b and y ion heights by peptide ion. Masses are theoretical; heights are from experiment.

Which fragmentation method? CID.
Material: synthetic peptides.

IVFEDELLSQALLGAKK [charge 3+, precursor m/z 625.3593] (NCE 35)
202.137 1 y4²⁺
213.160 100 b2
275.208 1 y2
315.221 7 y6²⁺
346.245 1 y3
360.228 9 b3
403.266 3 y4
414.769 1 y8²⁺
458.285 5 y9²⁺
489.271 7 b4
514.827 4 y10²⁺
516.350 4 y5
571.369 7 y11²⁺
604.298 8 b5
629.434 1 y6
635.890 15 y12²⁺
693.404 44 y13²⁺
700.472 3 y7
733.340 1 b6
757.925 93 y14²⁺
828.530 2 y8
831.459 14 y15²⁺
846.424 3 b7
864.483 1 b16²⁺
880.993 98 y16²⁺
915.562 3 y9
959.508 1 b8
1028.646 2 y10
1046.540 1 b9
1141.730 1 y11
1245.636 1 b11
1358.720 1 b12
1471.804 1 b13
1528.826 1 b14
1599.863 1 b15

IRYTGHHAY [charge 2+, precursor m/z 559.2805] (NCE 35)
182.081 9 y1
253.118 4 y2
264.122 1 y4²⁺
270.192 1 b2
296.166 1 b5²⁺
343.156 1 y6²⁺
364.696 1 b6²⁺
390.177 6 y3
424.688 4 y7²⁺
433.225 2 b7²⁺
433.256 2 b3
468.744 100 b8²⁺
527.236 4 y4
534.303 1 b4
584.258 1 y5
591.325 1 b5
685.305 2 y6
728.384 1 b6
848.369 1 y7
865.443 1 b7
936.480 7 b8
1004.470 1 y8

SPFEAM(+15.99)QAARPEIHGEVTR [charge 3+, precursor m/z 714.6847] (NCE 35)
276.167 2 y2
281.153 1 y5²⁺
332.160 9 b3
349.683 8 y6²⁺
375.235 5 y3
406.225 8 y7²⁺
461.203 15 b4
504.278 4 y4
519.272 12 y9²⁺
532.240 11 b5
553.258 19 b10²⁺
561.299 23 y5
597.323 41 y10²⁺
632.841 20 y11²⁺
666.306 15 b12²⁺
668.360 31 y12²⁺
679.276 37 b6
698.358 28 y6
732.389 26 y13²⁺
791.378 15 b14²⁺
805.907 55 y14²⁺
807.334 14 b7
811.442 7 y7
819.888 3 b15²⁺
841.426 100 y15²⁺
878.371 8 b8
884.410 10 b16²⁺
905.947 77 y16²⁺
933.944 4 b17²⁺
940.485 5 y8
949.408 13 b9
984.468 9 b18²⁺
1037.537 23 y9
1105.510 6 b10
1193.639 1 y10
1202.562 1 b11
1264.676 1 y11
1331.605 2 b12
1335.713 1 y12
1444.689 2 b13

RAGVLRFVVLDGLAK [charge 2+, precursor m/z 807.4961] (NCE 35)
228.146 1 b2
285.167 1 b3
331.234 1 y3
358.221 1 y7²⁺
384.235 1 b4
388.255 6 y4
400.748 1 b7²⁺
450.282 1 b8²⁺
481.289 1 y9²⁺
497.319 1 b5
499.817 1 b9²⁺
503.282 1 y5
556.359 2 b10²⁺
559.340 1 y10²⁺
613.872 100 b11²⁺
616.366 1 y6
642.383 2 b12²⁺
653.421 1 b6
665.416 1 y12²⁺
698.925 4 b13²⁺
715.435 1 y7
729.446 1 y14²⁺
734.443 13 b14²⁺
800.489 1 b7
814.503 1 y8
899.557 1 b8
961.572 1 y9
998.626 1 b9
1111.710 1 b10
1117.673 1 y10
1226.737 6 b11
1230.757 1 y11
1283.758 1 b12
1329.825 1 y12
1386.847 1 y13
1396.842 1 b13
1457.884 1 y14
1467.879 1 b14

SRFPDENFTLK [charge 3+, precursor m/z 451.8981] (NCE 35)
147.113 20 y1
181.126 1 y3²⁺
196.108 1 b3²⁺
244.140 30 b2
254.660 13 y4²⁺
260.197 22 y2
302.148 84 b5²⁺
311.682 28 y5²⁺
361.245 78 y3
366.669 74 b6²⁺
376.203 17 y6²⁺
391.209 66 b3
423.691 88 b7²⁺
433.716 32 y7²⁺
482.243 17 y8²⁺
488.262 32 b4
497.225 44 b8²⁺
508.313 100 y4
547.749 22 b9²⁺
555.777 25 y9²⁺
603.289 50 b5
604.291 55 b10²⁺
622.356 80 y5
633.828 4 y10²⁺
732.331 18 b6
751.398 31 y6
846.374 6 b7
866.425 4 y7
963.478 1 y8
993.442 1 b8
1094.490 1 b9

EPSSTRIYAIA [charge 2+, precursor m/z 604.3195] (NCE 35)
203.139 11 y2
274.176 5 y3
314.135 1 b3
401.167 1 b4
404.240 1 y7²⁺
437.239 6 y4
467.735 1 b8²⁺
491.272 2 y9²⁺
503.254 14 b9²⁺
539.798 2 y10²⁺
550.324 2 y5
559.796 100 b10²⁺
658.315 1 b6
706.425 2 y6
771.400 4 b7
807.472 1 y7
894.504 1 y8
934.463 6 b8
981.536 1 y9
1005.500 10 b9
1118.584 1 b10

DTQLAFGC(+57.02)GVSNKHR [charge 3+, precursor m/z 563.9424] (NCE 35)
175.119 1 y1
217.082 5 b2
277.662 1 y4²⁺
312.178 3 y2
321.178 3 y5²⁺
345.140 13 b3
370.712 1 y6²⁺
399.222 3 y7²⁺
440.273 5 y3
458.225 18 b4
479.238 5 y8²⁺
507.749 48 y9²⁺
529.262 20 b5
554.316 19 y4
581.283 100 y10²⁺
616.801 97 y11²⁺
641.348 2 y5
673.343 73 y12²⁺
676.330 7 b6
689.825 1 b13²⁺
733.352 2 b7
737.373 69 y13²⁺
740.416 1 y6
758.354 1 b14²⁺
797.438 1 y7
893.382 1 b8
950.404 1 b9
957.468 1 y8
1014.490 1 y9
1049.472 1 b10
1136.504 1 b11

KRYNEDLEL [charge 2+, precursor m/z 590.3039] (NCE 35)
261.145 4 y2
285.203 3 b2
346.180 1 b5²⁺
374.229 6 y3
403.693 8 b6²⁺
448.267 1 b3
460.235 13 b7²⁺
489.255 1 y4
524.757 100 b8²⁺
526.256 5 y8²⁺
562.310 8 b4
618.298 1 y5
691.352 8 b5
732.341 1 y6
806.379 28 b6
895.404 1 y7
919.463 31 b7
1048.506 3 b8
1051.505 2 y8

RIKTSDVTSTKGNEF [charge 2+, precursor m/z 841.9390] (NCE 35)
270.192 1 b2
295.129 1 y2
398.287 4 b3
451.259 1 b8²⁺
466.193 2 y4
491.746 1 y9²⁺
499.335 1 b4
545.299 1 b10²⁺
586.367 2 b5
594.288 17 y5
609.346 12 b11²⁺
637.857 8 b12²⁺
694.878 42 b13²⁺
695.336 42 y6
701.394 60 b6
759.400 100 b14²⁺
763.888 3 y14²⁺
782.368 23 y7
800.462 32 b7
883.416 27 y8
901.510 19 b8
982.484 27 y9
988.542 16 b9
1089.590 15 b10
1097.511 2 y10
1184.543 1 y11
1217.685 14 b11
1274.706 3 b12
1285.591 5 y12
1388.749 1 b13
1413.686 2 y13
1526.770 2 y14

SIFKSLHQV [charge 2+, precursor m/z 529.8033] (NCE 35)
201.123 10 b2
246.145 13 y2
282.163 1 b5²⁺
292.164 1 y5²⁺
348.192 6 b3
356.211 2 y6²⁺
383.204 15 y3
407.235 6 b7²⁺
429.745 62 y7²⁺
471.264 100 b8²⁺
476.287 3 b4
486.287 4 y8²⁺
496.288 4 y4
563.319 2 b5
583.320 25 y5
676.403 6 b6
711.415 14 y6
813.462 47 b7
858.483 35 y7
941.520 1 b8
971.567 1 y8

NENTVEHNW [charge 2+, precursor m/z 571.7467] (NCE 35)
205.097 13 y1
244.093 46 b2
293.124 1 y4²⁺
319.140 12 y2
342.659 1 y5²⁺
358.136 9 b3
393.182 3 y6²⁺
412.680 2 b7²⁺
450.204 4 y7²⁺
456.199 34 y3
459.183 25 b4
469.702 13 b8²⁺
514.725 13 y8²⁺
558.252 22 b5
585.242 57 y4
684.310 46 y5
687.294 11 b6
785.358 33 y6
824.353 12 b7
899.401 100 y7
938.396 27 b8
1028.443 1 y8

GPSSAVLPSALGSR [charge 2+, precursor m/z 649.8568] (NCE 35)
242.114 1 b3
262.151 1 y2
319.172 3 y3
329.146 1 b4
344.193 1 y7²⁺
400.183 7 b5
432.257 2 y4
450.269 1 y9²⁺
485.788 1 y10²⁺
499.251 13 b6
503.294 1 y5
529.304 1 y11²⁺
590.326 2 y6
612.335 45 b7
621.346 2 y13²⁺
687.378 100 y7
709.388 1 b8
796.420 1 b9
800.462 48 y8
867.457 3 b10
899.531 36 y9
970.568 6 y10
980.541 3 b11
1037.563 1 b12
1057.600 3 y11
1124.595 1 b13
1144.632 1 y12

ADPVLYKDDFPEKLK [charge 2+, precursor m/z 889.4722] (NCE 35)
260.197 1 y2
284.124 1 b3
383.193 6 b4
388.292 4 y3
394.221 1 b7²⁺
438.745 1 y7²⁺
496.258 5 y8²⁺
496.277 5 b5
509.248 1 b9²⁺
517.334 2 y4
560.306 1 y9²⁺
614.387 9 y5
631.309 2 b11²⁺
641.838 4 y10²⁺
659.340 6 b6
695.830 1 b12²⁺
698.380 11 y11²⁺
761.456 25 y6
787.435 16 b7
796.440 100 y13²⁺
816.419 10 b14²⁺
876.483 9 y7
902.462 2 b8
991.509 16 y8
1017.489 15 b9
1119.604 11 y9
1164.557 5 b10
1261.610 1 b11
1282.668 17 y10
1390.652 4 b12
1395.752 5 y11
1494.820 1 y12
1518.747 3 b13
1591.873 1 y13
1631.832 1 b14